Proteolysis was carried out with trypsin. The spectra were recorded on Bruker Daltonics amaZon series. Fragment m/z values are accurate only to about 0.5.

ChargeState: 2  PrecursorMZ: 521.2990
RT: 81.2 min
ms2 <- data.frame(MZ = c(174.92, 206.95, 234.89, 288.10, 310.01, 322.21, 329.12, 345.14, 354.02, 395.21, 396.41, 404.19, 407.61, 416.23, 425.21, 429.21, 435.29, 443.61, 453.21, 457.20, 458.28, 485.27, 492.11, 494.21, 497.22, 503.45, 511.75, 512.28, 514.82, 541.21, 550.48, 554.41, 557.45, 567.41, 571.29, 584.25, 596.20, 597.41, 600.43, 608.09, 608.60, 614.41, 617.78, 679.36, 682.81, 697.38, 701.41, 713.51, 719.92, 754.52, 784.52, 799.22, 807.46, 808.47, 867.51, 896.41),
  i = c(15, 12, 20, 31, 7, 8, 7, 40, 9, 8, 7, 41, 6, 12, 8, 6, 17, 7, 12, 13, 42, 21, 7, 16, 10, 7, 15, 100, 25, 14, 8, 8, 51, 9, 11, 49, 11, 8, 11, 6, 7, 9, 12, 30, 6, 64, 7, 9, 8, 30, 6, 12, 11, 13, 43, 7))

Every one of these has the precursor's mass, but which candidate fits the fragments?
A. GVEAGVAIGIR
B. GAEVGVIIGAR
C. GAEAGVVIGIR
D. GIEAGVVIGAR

C = GAEAGVVIGIR. How many b and y ions does each candidate match? 9 for A, 5 for B, 14 for C and 4 for D.

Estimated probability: 99%
Matched peaks:
m/z 174.92: y1 +R
m/z 288.10: y2 +I
m/z 345.14: y3 +G
m/z 458.28: y4 +I
m/z 557.45: y5 +V
m/z 713.51: y7 +GV
m/z 784.52: y8 +A
m/z 329.12: b4
m/z 485.27: b6 +GV
m/z 584.25: b7 +V
m/z 697.38: b8 +I
m/z 754.52: b9 +G
m/z 867.51: b10 +I
m/z 896.41: y9-NH3
m/z 679.36: b8-H2O
m/z 457.20: y9 2+ or a6
m/z 512.28: prec-H2O 2+